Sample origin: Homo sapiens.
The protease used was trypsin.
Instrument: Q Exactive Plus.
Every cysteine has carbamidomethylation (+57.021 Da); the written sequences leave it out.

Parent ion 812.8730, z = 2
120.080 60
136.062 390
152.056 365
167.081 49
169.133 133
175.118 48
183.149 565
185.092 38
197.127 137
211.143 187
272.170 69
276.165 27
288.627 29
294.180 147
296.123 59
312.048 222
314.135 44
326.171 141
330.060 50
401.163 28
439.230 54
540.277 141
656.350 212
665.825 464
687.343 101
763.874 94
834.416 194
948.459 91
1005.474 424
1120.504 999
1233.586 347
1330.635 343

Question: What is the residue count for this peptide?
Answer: A total of 13 residues.

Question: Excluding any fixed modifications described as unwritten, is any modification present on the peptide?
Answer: Yes, the peptide has phosphorylation on T1.

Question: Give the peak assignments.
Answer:
120.08 imm F
175.12 y(1)
183.15 IP-CO internal
197.13 b(2)-H3PO4
211.14 IP internal
276.17 y(2)
294.18 b(3)-H3PO4
326.17 PID internal
439.23 y(3)
540.28 y(4)
665.83 y(11)^2
687.34 y(5)
763.87 precursor-H3PO4^2
834.42 y(6)
948.46 y(7)
1005.47 y(8)
1120.50 y(9)
1233.59 y(10)
1330.64 y(11)

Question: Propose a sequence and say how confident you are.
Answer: {"T[+79.9663]IPIDGNFFTYTR": 0.99}

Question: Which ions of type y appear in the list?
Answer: y1, y2, y3, y4, y5, y6, y7, y8, y9, y10 and y11.

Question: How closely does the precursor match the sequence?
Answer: Referenced to the computed m/z of 812.8740, the error is -1.2 ppm.

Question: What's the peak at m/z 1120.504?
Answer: m/z 1120.504 = y(9); the last 9 residues (DGNFFTYTR), charge 1+.